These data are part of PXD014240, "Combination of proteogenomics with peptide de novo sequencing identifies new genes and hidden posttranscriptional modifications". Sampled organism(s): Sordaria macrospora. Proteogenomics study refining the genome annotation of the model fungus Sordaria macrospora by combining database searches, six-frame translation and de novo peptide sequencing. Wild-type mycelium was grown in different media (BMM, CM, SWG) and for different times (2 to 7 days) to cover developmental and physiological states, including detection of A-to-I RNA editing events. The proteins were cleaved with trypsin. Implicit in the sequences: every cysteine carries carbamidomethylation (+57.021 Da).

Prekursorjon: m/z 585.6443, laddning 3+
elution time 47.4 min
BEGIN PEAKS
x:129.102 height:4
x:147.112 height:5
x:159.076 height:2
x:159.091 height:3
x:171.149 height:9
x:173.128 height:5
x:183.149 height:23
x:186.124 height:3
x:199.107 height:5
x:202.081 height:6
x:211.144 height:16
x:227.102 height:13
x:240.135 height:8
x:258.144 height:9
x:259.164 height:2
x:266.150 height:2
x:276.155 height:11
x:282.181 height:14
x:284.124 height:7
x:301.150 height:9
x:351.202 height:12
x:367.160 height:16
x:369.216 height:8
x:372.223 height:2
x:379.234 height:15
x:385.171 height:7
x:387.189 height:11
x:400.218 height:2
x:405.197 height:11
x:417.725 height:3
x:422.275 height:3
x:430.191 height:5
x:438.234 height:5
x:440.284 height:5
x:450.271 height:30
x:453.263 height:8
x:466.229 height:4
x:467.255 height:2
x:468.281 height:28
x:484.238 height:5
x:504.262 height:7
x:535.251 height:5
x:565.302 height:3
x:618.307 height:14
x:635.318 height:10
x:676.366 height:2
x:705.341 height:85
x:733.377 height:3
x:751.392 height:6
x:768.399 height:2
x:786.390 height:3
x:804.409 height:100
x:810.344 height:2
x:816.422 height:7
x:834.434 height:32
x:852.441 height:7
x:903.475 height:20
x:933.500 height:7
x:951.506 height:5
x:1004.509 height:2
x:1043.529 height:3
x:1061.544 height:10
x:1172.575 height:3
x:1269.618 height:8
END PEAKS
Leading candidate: PLASVPEGTVVSNVEEK (99%)
Molecular formula: C76H127N19O28; Calculated mass: 1753.9098 Da; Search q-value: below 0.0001; Organism: Sordaria macrospora; Neutral mass: 1753.911 Da; Stretches of unproven order: P1-L2, P6-E7
Assigned peaks: 147.112 y1, 276.155 y2, 405.197 y3, 504.262 y4, 618.307 y5, 705.341 y6, 804.409 y7, 903.475 y8, 1061.544 y10, 211.144 b2, 282.181 b3, 369.216 b4, 468.281 b5, 751.392 b8, 852.441 b9, 951.506 b10, 129.102 y1-H2O, 258.144 y2-H2O, 387.189 y3-H2O, 786.390 y7-H2O, 1043.529 y10-H2O, 1172.575 y11-H2O, 1269.618 y12-H2O, 635.318 y12-H2O++, 351.202 b4-H2O, 450.271 b5-H2O, 676.366 b7-H2O, 733.377 b8-H2O, 834.434 b9-H2O, 933.500 b10-H2O, 183.149 a2, 440.284 a5, 159.076 internal AS, 199.107 internal PE-CO, 202.081 internal SN, 227.102 internal PE, 284.124 internal PEG, 301.150 internal VSN, 385.171 internal PEGT, 400.218 internal VVSN, 430.191 internal SNVE, 484.238 internal PEGTV